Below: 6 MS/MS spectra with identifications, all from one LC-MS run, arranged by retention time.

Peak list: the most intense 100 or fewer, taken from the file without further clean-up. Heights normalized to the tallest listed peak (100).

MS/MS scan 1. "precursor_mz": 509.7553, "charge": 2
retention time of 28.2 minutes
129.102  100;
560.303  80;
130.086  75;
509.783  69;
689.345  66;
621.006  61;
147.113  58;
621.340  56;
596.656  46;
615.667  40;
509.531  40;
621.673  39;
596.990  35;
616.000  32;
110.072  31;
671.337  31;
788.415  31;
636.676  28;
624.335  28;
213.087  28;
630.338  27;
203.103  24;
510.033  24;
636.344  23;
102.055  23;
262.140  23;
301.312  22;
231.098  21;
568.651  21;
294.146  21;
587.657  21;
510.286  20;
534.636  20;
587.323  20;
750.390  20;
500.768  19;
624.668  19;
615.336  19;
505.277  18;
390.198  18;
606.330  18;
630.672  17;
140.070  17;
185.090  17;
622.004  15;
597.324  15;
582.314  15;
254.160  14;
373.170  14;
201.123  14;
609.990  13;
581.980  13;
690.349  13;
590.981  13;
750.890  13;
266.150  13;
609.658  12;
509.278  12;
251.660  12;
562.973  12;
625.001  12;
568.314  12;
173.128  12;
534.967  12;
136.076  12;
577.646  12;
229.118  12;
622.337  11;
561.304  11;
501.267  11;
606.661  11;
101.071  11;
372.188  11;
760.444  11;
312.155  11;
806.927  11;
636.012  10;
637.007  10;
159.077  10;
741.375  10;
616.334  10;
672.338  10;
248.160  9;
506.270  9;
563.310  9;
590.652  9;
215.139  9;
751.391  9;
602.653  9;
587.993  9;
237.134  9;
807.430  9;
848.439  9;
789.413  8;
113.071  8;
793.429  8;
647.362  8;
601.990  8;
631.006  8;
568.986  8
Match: ETVEGLQDK, 99%
Elemental formula: C42H71N11O18; Explained intensity: 32%
Matched peaks:
- y1-18, 129.102
- y5, 560.303
- y1-17, 130.086
- y6, 689.345
- y1, 147.113
- y6-18, 671.337
- y7, 788.415
- b2-18, 213.087
- a2, 203.103
- a1, 102.055
- y2, 262.140
- b2, 231.098
- y3, 390.198
- y3-17, 373.170
- y6 isotope, 690.349
- y5 isotope, 561.304
- immonium Q, 101.071
- y3-18, 372.188
- b3-18, 312.155
- y6-18 isotope, 672.338
- y7 isotope, 789.413

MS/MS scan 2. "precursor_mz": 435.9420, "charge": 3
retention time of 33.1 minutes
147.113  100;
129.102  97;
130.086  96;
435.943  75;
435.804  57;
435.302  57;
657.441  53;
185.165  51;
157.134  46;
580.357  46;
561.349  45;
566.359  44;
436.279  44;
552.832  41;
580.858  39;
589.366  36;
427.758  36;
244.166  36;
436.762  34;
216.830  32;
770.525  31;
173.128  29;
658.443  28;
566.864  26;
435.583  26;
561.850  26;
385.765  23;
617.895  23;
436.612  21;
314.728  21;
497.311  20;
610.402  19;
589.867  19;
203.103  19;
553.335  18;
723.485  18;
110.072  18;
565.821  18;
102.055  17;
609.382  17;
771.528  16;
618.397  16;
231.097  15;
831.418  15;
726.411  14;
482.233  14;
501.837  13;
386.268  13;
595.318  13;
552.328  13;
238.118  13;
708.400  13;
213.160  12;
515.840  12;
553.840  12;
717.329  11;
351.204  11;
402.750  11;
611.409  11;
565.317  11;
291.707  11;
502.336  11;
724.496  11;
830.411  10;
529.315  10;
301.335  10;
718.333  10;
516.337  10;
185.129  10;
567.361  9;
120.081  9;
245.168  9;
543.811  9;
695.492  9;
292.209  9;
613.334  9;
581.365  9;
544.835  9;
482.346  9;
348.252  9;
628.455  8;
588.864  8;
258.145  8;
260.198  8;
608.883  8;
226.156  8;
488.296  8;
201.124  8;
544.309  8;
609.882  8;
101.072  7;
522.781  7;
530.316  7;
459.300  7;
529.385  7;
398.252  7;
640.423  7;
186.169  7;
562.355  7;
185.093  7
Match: ALGRLHRLLEK, 99%
Elemental formula: C58H104N20O14; Explained intensity: 43%
Matched peaks:
- y1, 147.113
- y1-18, 129.102
- y1-17, 130.086
- parent^3+, 435.943
- a2, 157.134
- b10^2+, 580.357
- y9^2+, 561.349
- parent^3+ isotope, 436.279
- y9-17^2+, 552.832
- b10^2+ isotope, 580.858
- y9^2+ isotope, 561.850
- y10^2+, 617.895
- parent^3+ 2nd isotope, 436.612
- y9-17^2+ isotope, 553.335
- immonium H, 110.072
- immonium E, 102.055
- y10-17^2+, 609.382
- y10^2+ isotope, 618.397
- b9^2+, 515.840
- y9-17^2+ 2nd isotope, 553.840
- b7^2+, 402.750
- b9^2+ isotope, 516.337
- b2, 185.129
- b10^2+ 2nd isotope, 581.365
- y2-18, 258.145
- y10-18^2+, 608.883
- y10-17^2+ isotope, 609.882
- b8^2+, 459.300
- b4, 398.252
- y5-18, 640.423
- y9^2+ 2nd isotope, 562.355

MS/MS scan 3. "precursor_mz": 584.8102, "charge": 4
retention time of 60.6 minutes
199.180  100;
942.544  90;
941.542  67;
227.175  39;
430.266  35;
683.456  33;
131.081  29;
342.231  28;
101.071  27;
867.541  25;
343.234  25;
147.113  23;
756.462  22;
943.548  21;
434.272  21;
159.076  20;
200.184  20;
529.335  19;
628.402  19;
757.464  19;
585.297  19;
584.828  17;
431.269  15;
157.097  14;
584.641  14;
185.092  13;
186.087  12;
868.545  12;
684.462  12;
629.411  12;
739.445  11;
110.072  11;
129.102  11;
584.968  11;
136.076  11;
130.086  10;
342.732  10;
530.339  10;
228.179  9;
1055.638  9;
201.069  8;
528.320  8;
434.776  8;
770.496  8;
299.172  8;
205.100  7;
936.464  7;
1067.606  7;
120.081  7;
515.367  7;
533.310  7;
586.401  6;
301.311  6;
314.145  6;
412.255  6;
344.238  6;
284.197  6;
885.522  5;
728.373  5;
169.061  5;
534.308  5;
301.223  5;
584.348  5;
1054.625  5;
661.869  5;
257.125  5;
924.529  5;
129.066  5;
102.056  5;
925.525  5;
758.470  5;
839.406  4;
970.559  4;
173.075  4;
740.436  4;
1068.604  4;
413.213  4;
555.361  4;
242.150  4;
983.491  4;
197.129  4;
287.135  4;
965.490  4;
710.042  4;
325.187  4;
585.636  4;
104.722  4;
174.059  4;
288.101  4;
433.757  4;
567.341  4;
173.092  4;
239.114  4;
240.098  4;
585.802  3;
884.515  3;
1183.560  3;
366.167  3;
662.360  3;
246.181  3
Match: SAQGALYVHSPASPCPSPALVRK, 99%
Elemental formula: C103H166N30O30S; Explained intensity: 28%
Matched peaks:
- y6, 683.456
- a2, 131.081
- y6^2+, 342.231
- immonium Q, 101.071
- y8, 867.541
- y1, 147.113
- y8^2+, 434.272
- b2, 159.076
- y8 isotope, 868.545
- y6 isotope, 684.462
- immonium H, 110.072
- y1-18, 129.102
- immonium Y, 136.076
- y1-17, 130.086
- y6^2+ isotope, 342.732
- y8^2+ isotope, 434.776
- y7, 770.496
- y10, 1067.606
- y4, 515.367
- y13^2+, 661.869
- int. AQG, 257.125
- y9, 970.559
- y10 isotope, 1068.604
- int. GAL, 242.150
- b3, 287.135
- int. SPC, 288.101
Another precursor seems to contribute: LLGQQVVSPVK (2+, m/z 584.36): b2 227.175, y2 246.181, b3 284.197, y3 343.234, b4 412.255, y4 430.266, y5 529.335, y6 628.402, y7 756.462, y8 884.515, y9 941.542, y10 1054.625

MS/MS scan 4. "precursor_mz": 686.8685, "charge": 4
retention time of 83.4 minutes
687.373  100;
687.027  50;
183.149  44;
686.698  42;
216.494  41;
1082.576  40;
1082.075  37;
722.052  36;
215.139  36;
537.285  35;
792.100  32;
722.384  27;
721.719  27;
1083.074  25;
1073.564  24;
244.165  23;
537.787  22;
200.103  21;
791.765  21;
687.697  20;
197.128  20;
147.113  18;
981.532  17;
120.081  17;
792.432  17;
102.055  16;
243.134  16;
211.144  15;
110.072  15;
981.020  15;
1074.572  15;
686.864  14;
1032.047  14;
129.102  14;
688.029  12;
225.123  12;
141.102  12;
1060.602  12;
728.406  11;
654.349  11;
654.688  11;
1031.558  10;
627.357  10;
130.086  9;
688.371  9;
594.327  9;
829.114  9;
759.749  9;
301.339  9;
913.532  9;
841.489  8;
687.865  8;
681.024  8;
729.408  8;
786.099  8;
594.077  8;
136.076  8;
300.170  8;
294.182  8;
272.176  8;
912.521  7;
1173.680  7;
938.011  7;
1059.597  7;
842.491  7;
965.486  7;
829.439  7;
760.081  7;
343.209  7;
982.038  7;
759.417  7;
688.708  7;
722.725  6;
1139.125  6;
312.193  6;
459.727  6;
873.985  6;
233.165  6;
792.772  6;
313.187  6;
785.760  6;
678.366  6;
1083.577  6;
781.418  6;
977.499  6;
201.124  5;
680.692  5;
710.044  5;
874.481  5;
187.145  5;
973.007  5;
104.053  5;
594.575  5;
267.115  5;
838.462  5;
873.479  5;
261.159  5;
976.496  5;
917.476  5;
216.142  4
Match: ELEPITTSQALQIAGRAGRFSSHFK, 99%
Elemental formula: C121H194N36O37; Explained intensity: 44%
Matched peaks:
- y20^2+ isotope, 1082.576
- y20^2+, 1082.075
- y20^3+ isotope, 722.052
- a2, 215.139
- y22^3+ isotope, 792.100
- y20^3+ 2nd isotope, 722.384
- y20^3+, 721.719
- y20^2+ 2nd isotope, 1083.074
- y20-17^2+, 1073.564
- y22^3+, 791.765
- y1, 147.113
- immonium F, 120.081
- y22^3+ 2nd isotope, 792.432
- a1, 102.055
- b2, 243.134
- immonium H, 110.072
- y18^2+, 981.020
- parent^4+, 686.864
- y1-18, 129.102
- b2-18, 225.123
- y18^3+, 654.349
- y18^3+ isotope, 654.688
- y19^2+, 1031.558
- y1-17, 130.086
- y22^4+ isotope, 594.327
- y21^3+ isotope, 759.749
- y22^4+, 594.077
- y2, 294.182
- y8, 965.486
- y21^3+ 2nd isotope, 760.081
- y21^3+, 759.417
- y20^3+ 3rd isotope, 722.725
- int. PIT, 312.193
- y16^2+ isotope, 873.985
- y22^3+ 3rd isotope, 792.772
- int. QAL, 313.187
- y20^2+ 3rd isotope, 1083.577
- y14^2+, 781.418
- y16^2+ 2nd isotope, 874.481
- y22^4+ 2nd isotope, 594.575
- y16^2+, 873.479
- a2 isotope, 216.142

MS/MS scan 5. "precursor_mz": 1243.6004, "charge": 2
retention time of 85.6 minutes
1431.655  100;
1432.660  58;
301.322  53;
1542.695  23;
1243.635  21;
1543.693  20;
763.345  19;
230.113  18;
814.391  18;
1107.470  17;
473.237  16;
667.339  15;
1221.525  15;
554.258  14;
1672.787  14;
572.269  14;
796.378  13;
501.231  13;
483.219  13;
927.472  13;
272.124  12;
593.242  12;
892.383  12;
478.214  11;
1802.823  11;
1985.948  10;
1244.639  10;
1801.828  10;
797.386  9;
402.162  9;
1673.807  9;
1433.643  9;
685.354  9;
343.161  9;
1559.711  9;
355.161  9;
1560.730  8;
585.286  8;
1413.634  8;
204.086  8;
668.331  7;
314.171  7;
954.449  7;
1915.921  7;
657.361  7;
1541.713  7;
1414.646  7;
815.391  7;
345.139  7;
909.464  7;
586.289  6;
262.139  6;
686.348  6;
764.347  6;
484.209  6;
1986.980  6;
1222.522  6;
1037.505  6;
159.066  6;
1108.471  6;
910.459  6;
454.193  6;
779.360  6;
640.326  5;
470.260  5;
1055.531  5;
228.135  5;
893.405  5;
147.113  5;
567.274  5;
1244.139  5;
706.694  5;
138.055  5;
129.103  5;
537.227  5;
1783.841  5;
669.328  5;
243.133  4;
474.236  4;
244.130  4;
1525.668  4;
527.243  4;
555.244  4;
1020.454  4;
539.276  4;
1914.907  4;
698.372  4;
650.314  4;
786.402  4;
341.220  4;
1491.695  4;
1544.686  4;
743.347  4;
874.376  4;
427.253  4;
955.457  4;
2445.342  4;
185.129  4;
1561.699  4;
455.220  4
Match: TQDGVALEIQPLNSQEGLDSEDK, 99%
Elemental formula: C103H168N28O43; Explained intensity: 73%
Matched peaks:
- y13, 1431.655
- y13 isotope, 1432.660
- y14-17, 1542.695
- y14-17 isotope, 1543.693
- y7, 763.345
- b2, 230.113
- b8, 814.391
- y10, 1107.470
- a5, 473.237
- b7-18, 667.339
- y11, 1221.525
- b6-18, 554.258
- y15, 1672.787
- b6, 572.269
- b8-18, 796.378
- b5, 501.231
- b5-18, 483.219
- b9, 927.472
- int. DGV, 272.124
- y5, 593.242
- y8, 892.383
- y4, 478.214
- y16 isotope, 1802.823
- y18, 1985.948
- y16, 1801.828
- b8-18 isotope, 797.386
- b4, 402.162
- b7, 685.354
- int. DGVA, 343.161
- y14, 1559.711
- y13-18, 1413.634
- b7-17, 668.331
- int. ALE, 314.171
- y17 isotope, 1915.921
- y14-18, 1541.713
- y13-18 isotope, 1414.646
- b8 isotope, 815.391
- b3, 345.139
- b9-18, 909.464
- y2, 262.139
- y7 isotope, 764.347
- b5-17, 484.209
- y11 isotope, 1222.522
- b10-18, 1037.505
- y10 isotope, 1108.471
- b9-18 isotope, 910.459
- b10, 1055.531
- int. LN, 228.135
- y1, 147.113
- y1-18, 129.103
- y16-18, 1783.841
- b7-17 isotope, 669.328
- int. LE, 243.133
- a5 isotope, 474.236
- y2-18, 244.130
- b6-17, 555.244
- y9, 1020.454
- y17, 1914.907
- a8, 786.402
- int. GVAL, 341.220
- y14-17 2nd isotope, 1544.686
- y8-18, 874.376
- int. ALEI, 427.253
- int. AL, 185.129

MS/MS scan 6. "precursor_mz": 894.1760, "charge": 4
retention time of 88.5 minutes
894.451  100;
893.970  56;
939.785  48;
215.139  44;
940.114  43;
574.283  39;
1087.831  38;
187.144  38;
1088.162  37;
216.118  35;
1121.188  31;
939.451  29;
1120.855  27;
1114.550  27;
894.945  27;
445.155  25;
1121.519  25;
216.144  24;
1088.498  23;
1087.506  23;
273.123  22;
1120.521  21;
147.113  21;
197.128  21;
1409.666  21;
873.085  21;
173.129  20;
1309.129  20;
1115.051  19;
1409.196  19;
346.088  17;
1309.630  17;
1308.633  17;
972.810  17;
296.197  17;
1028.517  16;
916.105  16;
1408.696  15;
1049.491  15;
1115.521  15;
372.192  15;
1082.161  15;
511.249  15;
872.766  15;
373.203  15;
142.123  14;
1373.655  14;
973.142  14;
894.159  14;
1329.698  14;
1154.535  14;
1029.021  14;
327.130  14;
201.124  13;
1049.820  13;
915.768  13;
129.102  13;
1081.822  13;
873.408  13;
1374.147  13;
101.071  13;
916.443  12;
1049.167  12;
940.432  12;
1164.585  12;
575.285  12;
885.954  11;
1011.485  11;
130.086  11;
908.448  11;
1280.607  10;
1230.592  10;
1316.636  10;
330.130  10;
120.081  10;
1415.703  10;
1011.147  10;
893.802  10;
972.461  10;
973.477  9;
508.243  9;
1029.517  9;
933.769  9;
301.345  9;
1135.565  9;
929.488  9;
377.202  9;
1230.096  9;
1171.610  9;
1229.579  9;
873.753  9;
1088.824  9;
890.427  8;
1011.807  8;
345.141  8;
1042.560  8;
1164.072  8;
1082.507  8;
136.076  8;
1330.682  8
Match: LTVDDDVAEGTMVGDHTRLEFHNIETGIMTEK, 99%
Elemental formula: C151H241N41O55S2; Explained intensity: 47%
Matched peaks:
- y25^3+ isotope, 939.785
- b2, 215.139
- y25^3+ 2nd isotope, 940.114
- a2, 187.144
- y30^3+ 2nd isotope, 1121.188
- y25^3+, 939.451
- y30^3+ isotope, 1120.855
- y19^2+, 1114.550
- int. VDDD, 445.155
- y30^3+ 3rd isotope, 1121.519
- y29^3+, 1087.506
- y30^3+, 1120.521
- y1, 147.113
- b2-18, 197.128
- int. TV-28, 173.129
- y23^2+ isotope, 1309.129
- y19^2+ isotope, 1115.051
- y25^2+ isotope, 1409.196
- int. DDD, 346.088
- y23^2+ 2nd isotope, 1309.630
- y23^2+, 1308.633
- b3-18, 296.197
- y17^2+, 1028.517
- y24^3+ isotope, 916.105
- y25^2+, 1408.696
- y23^3+, 872.766
- y17^2+ isotope, 1029.021
- int. TV, 201.124
- y24^3+, 915.768
- y1-18, 129.102
- y24^3+ 2nd isotope, 916.443
- y28^3+, 1049.167
- b9-18, 940.432
- y1-17, 130.086
- y8, 908.448
- int. VDD, 330.130
- immonium F, 120.081
- y26^3+, 972.461
- y4, 508.243
- y17^2+ 2nd isotope, 1029.517
- y10, 1135.565
- y3, 377.202
- y21^2+, 1229.579
- y8-18, 890.427
- y20^2+, 1164.072

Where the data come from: The biological material was derived from Mus musculus. Conditions of this sample: strain: C57BL/10J; extract: SDS lysate, MED FASP LysC and trypsin digest. Proteins were proteolysed with trypsin. Mass spectrometer: Q Exactive HF. Fragmentation method: HCD.